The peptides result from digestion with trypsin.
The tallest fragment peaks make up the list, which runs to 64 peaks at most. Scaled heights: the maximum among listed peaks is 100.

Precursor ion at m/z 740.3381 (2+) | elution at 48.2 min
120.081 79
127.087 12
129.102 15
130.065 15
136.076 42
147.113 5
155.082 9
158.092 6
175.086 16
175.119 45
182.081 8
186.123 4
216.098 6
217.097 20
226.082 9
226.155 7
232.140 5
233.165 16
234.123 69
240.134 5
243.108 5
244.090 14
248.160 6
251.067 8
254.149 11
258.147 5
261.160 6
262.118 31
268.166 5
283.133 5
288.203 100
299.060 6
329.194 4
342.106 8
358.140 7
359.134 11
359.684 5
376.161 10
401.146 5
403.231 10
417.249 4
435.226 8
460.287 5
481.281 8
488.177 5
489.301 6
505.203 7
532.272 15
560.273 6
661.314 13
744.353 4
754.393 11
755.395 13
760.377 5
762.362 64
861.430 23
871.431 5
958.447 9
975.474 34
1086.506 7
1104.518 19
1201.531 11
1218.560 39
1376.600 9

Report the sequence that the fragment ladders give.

For precursor m/z 740.3381 and charge 2+: neutral mass 1478.662 Da.

y ions, from the C-terminus, starting at water plus a proton (19.018):
y1 175.119: +156.101 = R
y2 288.203: +113.084 = L/I
y3 403.231: +115.028 = D
y4 532.272: +129.041 = E
y5 661.314: +129.042 = E
y6 762.362: +101.048 = T
y7 861.430: +99.068 = V
y8 975.474: +114.044 = N
y9 1104.518: +129.044 = E
y10 1218.560: +114.042 = N
Step from the final y ion to the whole peptide (MH+): 261.11 = a mass that would fit F + N

b series, read from the N-terminus, starting from a proton (1.007):
b2 262.118: +261.111 = a mass that would fit F + N
b3 376.161: +114.043 = N
b4 505.203: +129.042 = E

The steps fix [261.111]NENVTEEDLR, where a mass stands for residues that they leave open. L stands for leucine or isoleucine, which have the same mass.

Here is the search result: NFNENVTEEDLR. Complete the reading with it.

NF accounts for the 261.111 gap (calc. 261.111).
Peptide mass: 1478.664 Da (calculated).

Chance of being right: 99%
Interpreted peaks: [(288.203, "y2+"), (120.081, "Imm-F"), (234.123, "a2+"), (762.362, "y6+"), (175.119, "y1+"), (1218.560, "y10+"), (975.474, "y8+"), (262.118, "b2+"), (861.430, "y7+"), (1104.518, "y9+"), (532.272, "y4+"), (244.090, "int NE"), (661.314, "y5+"), (1201.531, "y10-NH3+"), (359.134, "b3-NH3+"), (376.161, "b3+"), (403.231, "y3+"), (226.082, "int NE-H2O"), (958.447, "y8-NH3+"), (1086.506, "y9-H2O+"), (505.203, "b4+"), (158.092, "y1-NH3+"), (216.098, "int NE-CO"), (488.177, "b4-NH3+"), (744.353, "y6-H2O+")]